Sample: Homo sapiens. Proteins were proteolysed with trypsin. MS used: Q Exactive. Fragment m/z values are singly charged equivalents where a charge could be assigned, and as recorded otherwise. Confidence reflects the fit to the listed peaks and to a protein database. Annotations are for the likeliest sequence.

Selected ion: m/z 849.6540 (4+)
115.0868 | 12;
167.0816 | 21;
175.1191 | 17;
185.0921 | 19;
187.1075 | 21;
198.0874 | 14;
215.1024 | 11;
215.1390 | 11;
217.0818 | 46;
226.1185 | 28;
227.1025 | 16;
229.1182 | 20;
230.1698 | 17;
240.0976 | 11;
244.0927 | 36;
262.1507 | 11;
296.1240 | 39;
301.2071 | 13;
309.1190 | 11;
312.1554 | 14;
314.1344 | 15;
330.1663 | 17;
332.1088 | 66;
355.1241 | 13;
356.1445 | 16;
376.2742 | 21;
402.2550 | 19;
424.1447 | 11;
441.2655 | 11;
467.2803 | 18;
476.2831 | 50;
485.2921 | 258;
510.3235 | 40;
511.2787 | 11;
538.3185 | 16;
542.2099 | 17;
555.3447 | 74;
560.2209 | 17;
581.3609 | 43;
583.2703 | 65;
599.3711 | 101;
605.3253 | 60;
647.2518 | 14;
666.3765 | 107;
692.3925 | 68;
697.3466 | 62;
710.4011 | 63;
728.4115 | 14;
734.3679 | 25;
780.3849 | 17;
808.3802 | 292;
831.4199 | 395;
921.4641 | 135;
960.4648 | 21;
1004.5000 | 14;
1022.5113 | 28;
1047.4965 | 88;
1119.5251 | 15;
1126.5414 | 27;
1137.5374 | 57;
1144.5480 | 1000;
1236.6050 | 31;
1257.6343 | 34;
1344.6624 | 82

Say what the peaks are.
167.08 int PS-H2O
175.12 y1
185.09 int PS
187.11 int VS
215.10 int DV
215.14 int LT
217.08 int TD
226.12 int PQ
227.10 int EP
229.12 int DL
230.17 tag ion
244.09 int DQ
262.15 y2
296.12 int PSE-H2O
301.21 b1
312.16 int LTD-H2O
314.13 int PSE
330.17 int LTD
332.11 int SED
356.14 int EPE
402.26 b2
476.28 y4
485.29 b3-H3PO4
583.27 b3
605.33 y5
710.40 b5-H3PO4
734.37 y6
780.38 a5
808.38 b5
831.42 y7
921.46 b6
960.46 y8
1004.50 b7-H2O
1022.51 b7
1047.50 y9
1119.53 b8-H2O
1126.54 y10-H2O
1137.54 b8
1144.55 y10
1236.61 b9
1257.63 y11
1344.66 y12

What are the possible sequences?
[TMT6plex]-ATT[Phospho]PQLTDVSEDLDQQSLPSEPEETLSR 98%

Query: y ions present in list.
y1, y2, y4, y5, y6, y7, y8, y9, y10, y11 and y12.

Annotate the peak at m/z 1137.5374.
m/z 1137.5374 = b8; the first 8 residues (ATTPQLTD), charge 1+.

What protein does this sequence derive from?
Reticulophagy regulator 2 (RETREG2, Q8NC44), residues 328 to 355.

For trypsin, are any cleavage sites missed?
None were missed.